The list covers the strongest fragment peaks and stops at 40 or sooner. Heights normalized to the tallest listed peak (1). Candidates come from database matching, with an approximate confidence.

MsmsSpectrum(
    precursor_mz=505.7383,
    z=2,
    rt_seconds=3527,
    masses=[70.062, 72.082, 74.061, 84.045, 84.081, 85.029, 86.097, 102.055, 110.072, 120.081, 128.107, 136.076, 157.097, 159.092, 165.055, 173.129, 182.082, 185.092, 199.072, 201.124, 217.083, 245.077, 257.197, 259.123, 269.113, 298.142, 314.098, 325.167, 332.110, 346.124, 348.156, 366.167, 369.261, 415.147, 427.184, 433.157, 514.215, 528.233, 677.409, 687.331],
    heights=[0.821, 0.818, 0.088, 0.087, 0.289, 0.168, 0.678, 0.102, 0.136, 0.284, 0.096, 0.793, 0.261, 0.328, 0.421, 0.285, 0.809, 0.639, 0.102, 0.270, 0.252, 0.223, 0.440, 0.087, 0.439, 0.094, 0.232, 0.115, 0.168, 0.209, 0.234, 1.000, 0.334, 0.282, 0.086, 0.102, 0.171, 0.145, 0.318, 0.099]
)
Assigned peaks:
- 182.082: y1
- 269.113: y2
- 366.167: y3
- 201.124: b2
- 348.156: y3-18
- 298.142: b3-18
- 427.184: b4-18
- 514.215: b5-18
- 173.129: a2
- 157.097: int PS-28
- 185.092: int PS
- 199.072: int TD-18
- 217.083: int TD
- 245.077: int DE
- 314.098: int DES-18
- 332.110: int DES
- 346.124: int TDE
- 433.157: int TDES
- 70.062: immonium P
- 72.082: immonium V
- 74.061: immonium T
- 84.045: immonium E-18
- 86.097: immonium L/I
- 102.055: immonium E
- 136.076: immonium Y
Likeliest peptide: VTDESIPSY [confident]
PTMs: none
Elemental formula: C44H67N9O18
Calculated mass: 1009.4604 Da
Error: +1.6 ppm
Bond coverage: 4 of 8
From protein: A-kinase anchor protein 9 (AKAP9, Q99996)
Location: 1790-1798
Precursor neutral mass: 1009.462 Da
Order taken from the database: V1-T2, D3-I6

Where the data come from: The sample was obtained from Homo sapiens. The sample: extract: MHC class I immunoprecipitated peptides. Digestion: none; peptides measured without protease treatment. The instrument in this experiment was orbitrap.